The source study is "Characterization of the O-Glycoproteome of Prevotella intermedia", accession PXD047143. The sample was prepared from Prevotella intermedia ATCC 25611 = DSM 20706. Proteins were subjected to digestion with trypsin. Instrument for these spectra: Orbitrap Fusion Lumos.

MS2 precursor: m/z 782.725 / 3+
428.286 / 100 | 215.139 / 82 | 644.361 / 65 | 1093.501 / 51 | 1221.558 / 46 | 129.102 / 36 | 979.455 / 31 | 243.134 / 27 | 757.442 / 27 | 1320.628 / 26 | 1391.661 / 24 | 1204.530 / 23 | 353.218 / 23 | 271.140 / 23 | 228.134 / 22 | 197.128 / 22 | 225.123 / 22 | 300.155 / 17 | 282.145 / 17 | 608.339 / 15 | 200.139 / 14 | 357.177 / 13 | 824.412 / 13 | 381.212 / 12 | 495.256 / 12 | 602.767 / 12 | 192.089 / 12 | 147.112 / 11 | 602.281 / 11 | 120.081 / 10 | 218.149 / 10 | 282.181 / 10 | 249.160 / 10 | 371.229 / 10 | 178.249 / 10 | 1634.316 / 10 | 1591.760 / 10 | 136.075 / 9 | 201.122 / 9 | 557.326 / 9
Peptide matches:
#1 EIGVNLESLAVQNC[+119.0041]ISEPLAK	high
Modified residues: cysteinylation on C14
Chemical formula: C99H168N26O35S2
Calculated monoisotopic mass: 2345.1607 Da
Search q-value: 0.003
Observed mass: 2345.153 Da
Order not shown by the fragments: E1-I2, V4-L9, P18-L19
Peaks accounted for: 428.286 y4, 215.139 a2, 644.361 y6, 1093.501 y9, 1221.558 y10, 129.102 y1-18, 979.455 y8, 243.134 b2, 757.442 y7, 1320.628 y11, 1391.661 y12, 1204.530 y10-17, 271.140 int. GVN, 228.134 int. NL, 225.123 b2-18, 300.155 b3, 282.145 b3-18, 608.339 b6-18, 200.139 y2-18, 357.177 int. NLE, 824.412 b8-18, 381.212 b4-18, 495.256 b5-18, 602.767 y10-17^2, 147.112 y1, 602.281 y10-18^2, 218.149 y2, 282.181 int. PLA, 371.229 int. SLAV, 201.122 y2-17, 557.326 y5